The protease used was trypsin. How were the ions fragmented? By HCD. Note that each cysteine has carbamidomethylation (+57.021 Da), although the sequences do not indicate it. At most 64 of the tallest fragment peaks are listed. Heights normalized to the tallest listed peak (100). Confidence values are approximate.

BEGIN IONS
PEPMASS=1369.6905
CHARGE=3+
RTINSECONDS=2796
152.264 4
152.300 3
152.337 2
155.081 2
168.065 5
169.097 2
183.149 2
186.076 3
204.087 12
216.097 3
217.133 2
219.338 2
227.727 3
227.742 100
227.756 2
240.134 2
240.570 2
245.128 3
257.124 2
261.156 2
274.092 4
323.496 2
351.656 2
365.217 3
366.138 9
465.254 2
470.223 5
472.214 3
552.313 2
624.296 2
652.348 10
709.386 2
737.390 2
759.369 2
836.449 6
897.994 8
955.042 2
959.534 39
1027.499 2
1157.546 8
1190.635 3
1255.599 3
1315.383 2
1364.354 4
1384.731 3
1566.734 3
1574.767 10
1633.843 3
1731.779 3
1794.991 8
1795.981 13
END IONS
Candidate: SQQQKPEEEAVSSSQSPAATEIPGPLGSDLVPPLPFFNK
How sure: 0.60
Runners-up: none
Measured neutral mass: 4106.050 Da
Peak identities: 261.156 = y2, 652.348 = y5, 959.534 = y8, 1794.991 = y17, 897.994 = y17++, 216.097 = b2, 472.214 = b4, 1574.767 = b31++, 240.134 = int(PAA), 365.217 = int(IPGP), 470.223 = int(PAATE), 1795.981 = y17 13C